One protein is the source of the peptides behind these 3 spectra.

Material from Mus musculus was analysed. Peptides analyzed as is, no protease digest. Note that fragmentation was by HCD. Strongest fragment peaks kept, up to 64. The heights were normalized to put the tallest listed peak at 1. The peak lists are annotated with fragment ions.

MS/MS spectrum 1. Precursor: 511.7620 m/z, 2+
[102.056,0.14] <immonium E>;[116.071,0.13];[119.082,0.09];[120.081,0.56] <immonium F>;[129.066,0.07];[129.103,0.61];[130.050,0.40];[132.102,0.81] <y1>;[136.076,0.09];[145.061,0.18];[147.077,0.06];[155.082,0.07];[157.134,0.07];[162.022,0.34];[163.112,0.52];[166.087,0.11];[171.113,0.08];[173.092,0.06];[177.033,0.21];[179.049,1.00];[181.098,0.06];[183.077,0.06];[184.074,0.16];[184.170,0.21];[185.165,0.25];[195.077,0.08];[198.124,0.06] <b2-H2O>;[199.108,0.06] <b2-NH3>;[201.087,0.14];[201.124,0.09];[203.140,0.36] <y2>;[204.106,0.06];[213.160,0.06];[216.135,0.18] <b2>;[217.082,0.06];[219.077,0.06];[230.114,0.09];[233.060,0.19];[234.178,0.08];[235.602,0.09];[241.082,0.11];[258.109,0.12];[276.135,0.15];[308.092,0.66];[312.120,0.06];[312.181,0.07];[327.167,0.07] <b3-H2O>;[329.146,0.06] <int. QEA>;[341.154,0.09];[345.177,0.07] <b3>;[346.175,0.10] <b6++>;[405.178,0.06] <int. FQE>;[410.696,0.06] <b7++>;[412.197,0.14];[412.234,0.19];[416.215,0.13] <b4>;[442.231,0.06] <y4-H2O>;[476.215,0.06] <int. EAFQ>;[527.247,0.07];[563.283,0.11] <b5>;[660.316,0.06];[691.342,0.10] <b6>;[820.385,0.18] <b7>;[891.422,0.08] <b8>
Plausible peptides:
1) SKEAFQEAL - 0.99

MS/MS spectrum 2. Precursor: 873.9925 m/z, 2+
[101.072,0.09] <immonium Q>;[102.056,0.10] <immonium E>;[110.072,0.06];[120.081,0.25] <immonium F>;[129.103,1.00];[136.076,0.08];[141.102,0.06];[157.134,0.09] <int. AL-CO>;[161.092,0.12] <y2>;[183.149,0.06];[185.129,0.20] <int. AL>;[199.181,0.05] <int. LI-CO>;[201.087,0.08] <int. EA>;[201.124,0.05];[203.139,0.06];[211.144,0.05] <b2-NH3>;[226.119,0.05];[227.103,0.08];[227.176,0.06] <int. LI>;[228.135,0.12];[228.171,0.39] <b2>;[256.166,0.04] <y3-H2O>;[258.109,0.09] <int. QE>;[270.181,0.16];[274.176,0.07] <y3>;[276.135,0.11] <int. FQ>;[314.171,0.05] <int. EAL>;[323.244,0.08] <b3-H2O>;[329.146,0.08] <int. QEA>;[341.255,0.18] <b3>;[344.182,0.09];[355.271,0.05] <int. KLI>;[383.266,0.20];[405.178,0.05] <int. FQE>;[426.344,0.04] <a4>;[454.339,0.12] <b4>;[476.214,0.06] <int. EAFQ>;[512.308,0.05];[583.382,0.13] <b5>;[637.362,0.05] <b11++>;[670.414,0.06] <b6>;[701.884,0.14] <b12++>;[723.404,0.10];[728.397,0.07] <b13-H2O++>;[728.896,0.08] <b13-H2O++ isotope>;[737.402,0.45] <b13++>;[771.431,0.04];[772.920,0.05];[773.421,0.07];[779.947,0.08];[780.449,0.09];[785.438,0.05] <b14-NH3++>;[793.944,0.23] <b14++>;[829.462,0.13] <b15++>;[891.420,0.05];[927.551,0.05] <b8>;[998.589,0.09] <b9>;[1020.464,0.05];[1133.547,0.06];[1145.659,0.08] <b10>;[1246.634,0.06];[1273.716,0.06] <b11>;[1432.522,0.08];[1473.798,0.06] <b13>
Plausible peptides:
1) VKLIESKEAFQEALAA - 0.99

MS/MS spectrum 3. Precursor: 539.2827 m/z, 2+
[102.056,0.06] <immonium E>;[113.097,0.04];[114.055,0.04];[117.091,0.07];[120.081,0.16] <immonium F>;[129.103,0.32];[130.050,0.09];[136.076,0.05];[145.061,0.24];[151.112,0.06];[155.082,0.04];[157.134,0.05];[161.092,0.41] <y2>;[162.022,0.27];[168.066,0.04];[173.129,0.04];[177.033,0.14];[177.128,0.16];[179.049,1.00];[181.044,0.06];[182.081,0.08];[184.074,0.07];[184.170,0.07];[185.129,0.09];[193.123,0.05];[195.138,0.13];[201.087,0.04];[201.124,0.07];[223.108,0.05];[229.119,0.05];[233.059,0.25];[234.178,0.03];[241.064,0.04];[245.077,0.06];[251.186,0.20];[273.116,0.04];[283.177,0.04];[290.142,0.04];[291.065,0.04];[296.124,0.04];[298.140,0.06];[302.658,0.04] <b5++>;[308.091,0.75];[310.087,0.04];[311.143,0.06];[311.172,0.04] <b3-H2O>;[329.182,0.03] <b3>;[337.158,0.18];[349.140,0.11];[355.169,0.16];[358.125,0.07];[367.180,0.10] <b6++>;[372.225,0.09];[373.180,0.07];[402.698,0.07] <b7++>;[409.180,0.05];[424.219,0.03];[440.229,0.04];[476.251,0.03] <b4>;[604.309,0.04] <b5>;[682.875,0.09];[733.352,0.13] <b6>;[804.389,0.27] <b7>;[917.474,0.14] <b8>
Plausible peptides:
1) KEAFQEALAA - 0.99

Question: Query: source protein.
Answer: Thioredoxin (Txn, P10639).

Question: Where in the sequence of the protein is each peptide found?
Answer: VKLIESKEAFQEALAA (2-17), SKEAFQEAL (7-15), KEAFQEALAA (8-17).

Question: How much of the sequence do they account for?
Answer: Coverage 15% (16/105 residues).